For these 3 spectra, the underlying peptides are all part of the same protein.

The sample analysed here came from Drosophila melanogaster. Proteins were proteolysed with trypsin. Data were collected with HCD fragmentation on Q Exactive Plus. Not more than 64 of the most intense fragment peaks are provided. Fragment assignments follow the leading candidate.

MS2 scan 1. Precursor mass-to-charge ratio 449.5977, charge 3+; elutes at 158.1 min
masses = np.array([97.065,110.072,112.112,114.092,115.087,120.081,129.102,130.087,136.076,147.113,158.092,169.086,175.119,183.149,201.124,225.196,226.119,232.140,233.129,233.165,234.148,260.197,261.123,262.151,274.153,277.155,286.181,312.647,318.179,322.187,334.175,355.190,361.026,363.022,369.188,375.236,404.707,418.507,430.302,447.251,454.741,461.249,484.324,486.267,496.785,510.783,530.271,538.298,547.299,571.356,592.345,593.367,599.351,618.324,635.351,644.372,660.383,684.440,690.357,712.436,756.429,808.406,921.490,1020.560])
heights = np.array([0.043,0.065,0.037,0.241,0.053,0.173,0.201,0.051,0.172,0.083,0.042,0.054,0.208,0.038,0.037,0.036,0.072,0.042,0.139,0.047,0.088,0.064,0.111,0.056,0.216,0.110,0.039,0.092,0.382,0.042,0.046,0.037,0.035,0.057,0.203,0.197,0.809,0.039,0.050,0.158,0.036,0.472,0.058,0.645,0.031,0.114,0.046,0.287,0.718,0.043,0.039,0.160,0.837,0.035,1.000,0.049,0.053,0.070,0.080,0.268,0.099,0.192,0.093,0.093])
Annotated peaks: y1 +R at 175.119, y2 +S at 262.151, y3 +L at 375.236, y4 +Y at 538.298, y5 +P at 635.351, y5(2+) at 318.179, b4 at 486.267, b5 +I at 599.351, b6 +L at 712.436, y1-NH3 at 158.092, y5-NH3 at 618.324, a5 at 571.356, a6 at 684.440, int LS at 201.124, int PY-CO at 233.129, int PY at 261.123, int YL at 277.155, immonium Y at 136.076
Sequence: TRLDILPYLSR, confident, 99%

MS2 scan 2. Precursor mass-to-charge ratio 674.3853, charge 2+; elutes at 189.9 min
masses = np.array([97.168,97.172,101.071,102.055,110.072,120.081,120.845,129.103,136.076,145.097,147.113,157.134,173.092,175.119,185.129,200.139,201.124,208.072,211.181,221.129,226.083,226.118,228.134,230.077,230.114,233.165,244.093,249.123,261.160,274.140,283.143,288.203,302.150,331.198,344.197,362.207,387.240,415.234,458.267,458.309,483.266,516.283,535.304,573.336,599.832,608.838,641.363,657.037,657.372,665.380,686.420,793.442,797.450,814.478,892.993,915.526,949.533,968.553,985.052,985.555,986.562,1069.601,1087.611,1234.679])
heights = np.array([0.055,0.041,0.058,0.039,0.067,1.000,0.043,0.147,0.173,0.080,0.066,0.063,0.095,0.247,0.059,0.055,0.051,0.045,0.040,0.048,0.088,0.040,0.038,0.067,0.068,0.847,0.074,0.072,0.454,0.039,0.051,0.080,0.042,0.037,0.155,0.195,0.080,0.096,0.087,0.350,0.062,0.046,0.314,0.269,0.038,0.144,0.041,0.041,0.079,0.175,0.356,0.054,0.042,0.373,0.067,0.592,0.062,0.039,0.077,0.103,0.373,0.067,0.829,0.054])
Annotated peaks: y1 +R at 175.119, y2 +L at 288.203, y4 +GL at 458.309, y5 +D at 573.336, y6 +L at 686.420, y7 +Q at 814.478, y8 +T at 915.526, y8(2+) at 458.267, y9 +A at 986.562, y10 +T at 1087.611, y11 +F at 1234.679, b2 +LF at 261.160, b3 +T at 362.207, y7-NH3 at 797.450, y9-H2O at 968.553, y10-H2O at 1069.601, y10-H2O(2+) at 535.304, y11-H2O(2+) at 608.838, b3-H2O at 344.197, b4-H2O at 415.234, b5-H2O at 516.283, a2 at 233.165, p-H2O(2+) at 665.380, int TA-CO at 145.097, int TA at 173.092, int FT-CO at 221.129, int TQ at 230.114, int FT at 249.123, int TAT at 274.140, immonium Q at 101.071, immonium F at 120.081
Sequence: LFTATQLDGLLR, confident, 99%

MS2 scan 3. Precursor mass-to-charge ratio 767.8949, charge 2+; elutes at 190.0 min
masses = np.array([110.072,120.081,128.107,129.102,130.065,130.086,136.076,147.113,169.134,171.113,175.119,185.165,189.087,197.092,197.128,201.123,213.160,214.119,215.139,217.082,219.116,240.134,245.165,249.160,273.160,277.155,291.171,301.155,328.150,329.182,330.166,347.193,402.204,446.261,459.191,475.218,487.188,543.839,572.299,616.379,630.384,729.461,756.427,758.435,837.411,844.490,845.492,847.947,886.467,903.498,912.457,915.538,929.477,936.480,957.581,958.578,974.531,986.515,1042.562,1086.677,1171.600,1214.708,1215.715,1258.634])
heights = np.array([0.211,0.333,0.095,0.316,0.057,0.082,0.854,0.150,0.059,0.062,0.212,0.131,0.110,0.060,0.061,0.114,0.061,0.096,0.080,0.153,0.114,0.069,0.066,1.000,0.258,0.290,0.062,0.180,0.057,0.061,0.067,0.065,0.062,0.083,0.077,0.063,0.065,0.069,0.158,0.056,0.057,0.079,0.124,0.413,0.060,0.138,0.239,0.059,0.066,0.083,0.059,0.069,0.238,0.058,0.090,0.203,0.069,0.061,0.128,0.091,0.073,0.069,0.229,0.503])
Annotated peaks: y1 +K at 147.113, y3 +EA at 347.193, y4 +V at 446.261, y6 +AL at 630.384, y8 +C(nem)A at 929.477, y9 +I at 1042.562, y10 +E at 1171.600, y11 +S at 1258.634, b2 +YI at 277.155, y1-H2O at 129.102, y1-NH3 at 130.086, y2-NH3 at 201.123, y3-H2O at 329.182, y3-NH3 at 330.166, y8-NH3 at 912.457, b4-H2O at 475.218, a2 at 249.160, int LV-CO at 185.165, int SE-CO at 189.087, int LV at 213.160, int SE at 217.082, immonium Y at 136.076
Sequence: YISEIC(nem)AALVEAK, confident, 99%

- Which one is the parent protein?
  RE04053p (Upf2, Q9W3L1).

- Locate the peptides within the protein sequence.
  LFTATQLDGLLR (116-127), YISEICAALVEAK (137-149), TRLDILPYLSR (557-567).

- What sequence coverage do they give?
  They cover 3% of the protein, 36 of its 1241 residues.